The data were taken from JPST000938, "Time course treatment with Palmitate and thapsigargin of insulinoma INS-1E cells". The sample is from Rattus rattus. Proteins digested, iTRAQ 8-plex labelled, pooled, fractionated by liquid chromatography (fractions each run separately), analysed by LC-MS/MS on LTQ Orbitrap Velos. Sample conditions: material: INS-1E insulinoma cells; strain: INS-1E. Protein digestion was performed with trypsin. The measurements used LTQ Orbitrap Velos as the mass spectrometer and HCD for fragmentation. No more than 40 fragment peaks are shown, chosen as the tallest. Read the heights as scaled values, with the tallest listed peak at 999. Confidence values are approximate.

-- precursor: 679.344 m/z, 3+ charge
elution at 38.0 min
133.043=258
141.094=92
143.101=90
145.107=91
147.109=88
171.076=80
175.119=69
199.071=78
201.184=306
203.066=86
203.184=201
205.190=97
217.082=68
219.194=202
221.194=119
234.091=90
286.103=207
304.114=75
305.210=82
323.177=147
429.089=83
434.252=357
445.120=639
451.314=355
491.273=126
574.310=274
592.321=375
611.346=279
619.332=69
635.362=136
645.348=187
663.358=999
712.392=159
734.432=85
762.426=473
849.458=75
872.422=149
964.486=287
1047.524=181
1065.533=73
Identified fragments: 451.314 [y1] | 611.346 [y2] | 712.392 [y3] | 872.422 [y4] | 434.252 [b1] | 491.273 [b2] | 592.321 [b3] | 663.358 [b4] | 762.426 [b5] | 849.458 [b6] | 964.486 [b7] | 1065.533 [b8] | 574.310 [b3-H2O] | 645.348 [b4-H2O] | 1047.524 [b8-H2O] | 635.362 [a4] | 734.432 [a5] | 199.071 [int(DT-H2O)] | 203.066 [int(SD)] | 217.082 [int(DT)] | 286.103 [int(SDT-H2O)] | 304.114 [int(SDT)] | 133.043 [imm C(cam)] | 305.210 [cleaved tag]
Top hit: [iTRAQ8plex]-EGTAVSDTVC[Carbamidomethyl]TC[Carbamidomethyl]K[iTRAQ8plex]
Estimated probability: 0.99
Lower-ranked matches: none close
Theoretical neutral mass: 2035.0176 Da
From protein: Tumor necrosis factor receptor superfamily member 5 (Cd40, A0A8I6AHI1)